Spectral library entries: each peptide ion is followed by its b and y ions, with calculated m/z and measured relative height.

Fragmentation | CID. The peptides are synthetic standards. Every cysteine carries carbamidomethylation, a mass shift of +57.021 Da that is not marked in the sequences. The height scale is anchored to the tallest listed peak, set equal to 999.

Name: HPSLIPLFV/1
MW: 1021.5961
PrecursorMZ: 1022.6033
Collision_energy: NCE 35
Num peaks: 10
435.235 30 b4
475.292 999 y4
548.319 649 b5
588.376 110 y5
645.372 10 b6
701.460 60 y6
758.456 80 b7
788.492 140 y7
885.544 460 y8
905.524 599 b8

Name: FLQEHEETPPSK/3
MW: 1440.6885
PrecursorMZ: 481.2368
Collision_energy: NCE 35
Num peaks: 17
214.629 10 y4^2+
234.145 30 y2
261.160 130 b2
389.218 20 b3
392.685 10 b6^2+
428.250 80 y4
457.206 30 b7^2+
462.725 40 y8^2+
507.730 20 b8^2+
518.261 80 b4
527.246 120 y9^2+
529.298 40 y5
591.275 999 y10^2+
647.817 310 y11^2+
655.320 10 b5
658.341 20 y6
787.383 10 y7

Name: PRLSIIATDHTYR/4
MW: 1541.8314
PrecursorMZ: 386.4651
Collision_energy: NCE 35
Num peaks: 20
175.119 20 y1
227.642 30 b4^2+
284.184 50 b5^2+
288.648 60 y4^2+
326.166 150 y8^3+
340.726 80 b6^2+
346.162 20 y5^2+
363.861 20 y9^3+
367.245 30 b3
368.877 50 b10^3+
396.685 160 y6^2+
432.204 999 y7^2+
439.230 30 y3
454.277 120 b4
482.600 20 y12^3+
488.746 609 y8^2+
545.288 30 y9^2+
567.361 410 b5
576.289 10 y4
680.445 20 b6

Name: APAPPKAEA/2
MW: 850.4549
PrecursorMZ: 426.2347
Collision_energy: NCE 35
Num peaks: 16
169.097 400 b2
240.134 470 b3
258.145 20 y5^2+
306.671 110 y6^2+
337.187 100 b4
342.190 509 y7^2+
381.711 210 b8^2+
390.716 999 y8^2+
418.230 260 y4
515.282 230 y5
562.335 30 b6
612.335 859 y6
633.372 40 b7
683.372 629 y7
762.414 90 b8
780.425 30 y8

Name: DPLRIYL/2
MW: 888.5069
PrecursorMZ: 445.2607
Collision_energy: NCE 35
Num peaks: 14
132.102 136 y1
213.087 57 b2
295.165 556 y2
298.182 34 b5^2+
326.171 125 b3
339.221 45 y5^2+
379.713 976 b6^2+
387.747 193 y6^2+
408.249 193 y3
482.272 295 b4
564.350 204 y4
595.356 715 b5
677.434 204 y5
758.420 999 b6

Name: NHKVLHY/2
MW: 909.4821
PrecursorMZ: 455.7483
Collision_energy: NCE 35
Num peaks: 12
182.081 285 y1
252.109 523 b2
319.140 238 y2
365.211 999 b6^2+
380.204 48 b3
398.727 523 y6^2+
432.224 238 y3
479.272 143 b4
531.293 238 y4
592.357 143 b5
659.388 619 y5
729.415 143 b6

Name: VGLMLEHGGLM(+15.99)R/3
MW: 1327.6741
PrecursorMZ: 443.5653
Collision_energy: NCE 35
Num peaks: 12
157.097 40 b2
175.119 40 y1
270.181 50 b3
343.674 30 y6^2+
401.222 20 b4
408.195 40 y7^2+
464.737 130 y8^2+
514.306 10 b5
530.257 490 y9^2+
549.281 20 y5
586.799 599 y10^2+
615.310 999 y11^2+